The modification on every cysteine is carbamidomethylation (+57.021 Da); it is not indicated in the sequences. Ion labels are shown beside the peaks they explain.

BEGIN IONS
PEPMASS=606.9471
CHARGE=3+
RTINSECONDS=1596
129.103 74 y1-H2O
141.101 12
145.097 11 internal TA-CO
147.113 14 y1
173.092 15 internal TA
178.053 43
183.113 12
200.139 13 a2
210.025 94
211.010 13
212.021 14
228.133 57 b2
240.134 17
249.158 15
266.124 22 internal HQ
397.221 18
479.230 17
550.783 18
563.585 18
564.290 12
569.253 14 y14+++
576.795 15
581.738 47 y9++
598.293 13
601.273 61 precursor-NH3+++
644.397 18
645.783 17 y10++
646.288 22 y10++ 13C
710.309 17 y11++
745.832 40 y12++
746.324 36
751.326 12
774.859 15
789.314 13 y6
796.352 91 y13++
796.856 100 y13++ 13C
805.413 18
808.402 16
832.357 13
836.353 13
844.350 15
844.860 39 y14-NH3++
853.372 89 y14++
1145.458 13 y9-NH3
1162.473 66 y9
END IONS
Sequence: INTAEKPFECHQCGK (very strong, 99%)
Modified residues: only the fixed ones
Calculated monoisotopic mass: 1817.8189 Da
Precursor mass error: +0.3 ppm
Matched intensity: 63%
Bond coverage: 8 of 14
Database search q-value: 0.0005
Species: Homo sapiens
Neutral mass: 1817.819 Da
Residues whose order the peaks leave open: P7-E9, C10-G14

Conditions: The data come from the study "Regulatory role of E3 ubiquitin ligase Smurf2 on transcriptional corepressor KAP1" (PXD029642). Species of origin: Homo sapiens. Conditions of this sample: strain: HEK293T; material: cells; genotype: FLAG-KAP1 overexpression. Proteolysis was carried out with trypsin. Mass spectrometer: Q Exactive. Fragmentation method: HCD.